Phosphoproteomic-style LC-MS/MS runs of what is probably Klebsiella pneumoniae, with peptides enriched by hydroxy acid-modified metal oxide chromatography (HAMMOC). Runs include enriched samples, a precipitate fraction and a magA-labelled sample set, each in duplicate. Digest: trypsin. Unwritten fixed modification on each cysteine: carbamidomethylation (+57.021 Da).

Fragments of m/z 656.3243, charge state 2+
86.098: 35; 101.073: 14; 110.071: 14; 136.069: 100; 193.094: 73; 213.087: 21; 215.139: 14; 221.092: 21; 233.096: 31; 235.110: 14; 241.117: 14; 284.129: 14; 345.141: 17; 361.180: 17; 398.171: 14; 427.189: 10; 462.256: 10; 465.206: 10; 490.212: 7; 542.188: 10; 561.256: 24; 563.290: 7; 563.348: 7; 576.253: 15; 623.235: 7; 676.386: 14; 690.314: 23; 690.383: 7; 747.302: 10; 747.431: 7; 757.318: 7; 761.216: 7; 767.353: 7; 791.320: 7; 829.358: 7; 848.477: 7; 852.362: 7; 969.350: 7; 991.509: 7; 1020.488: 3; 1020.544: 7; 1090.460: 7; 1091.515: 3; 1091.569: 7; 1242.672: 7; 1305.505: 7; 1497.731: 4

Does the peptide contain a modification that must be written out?
No, there is none to report.

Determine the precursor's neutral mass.
The calculation (m/z − 1.00728) × 2 returns 1310.634 Da.

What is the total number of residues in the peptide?
13 residues in total.

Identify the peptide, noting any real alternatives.
1. GYAGDTAITSEVK, almost certain

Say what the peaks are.
462.256 → y4
563.290 → y5
676.386 → y6
747.431 → y7
848.477 → y8
1020.544 → y10
1091.569 → y11
221.092 → b2
193.094 → a2
345.141 → internal AGDT
86.098 → imm. L/I

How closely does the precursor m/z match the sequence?
Against the calculated m/z of 656.3250, the error is -1.0 ppm.

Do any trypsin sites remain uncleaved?
None.

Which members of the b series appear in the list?
b2.

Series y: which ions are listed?
y4, y5, y6, y7, y8, y10 and y11.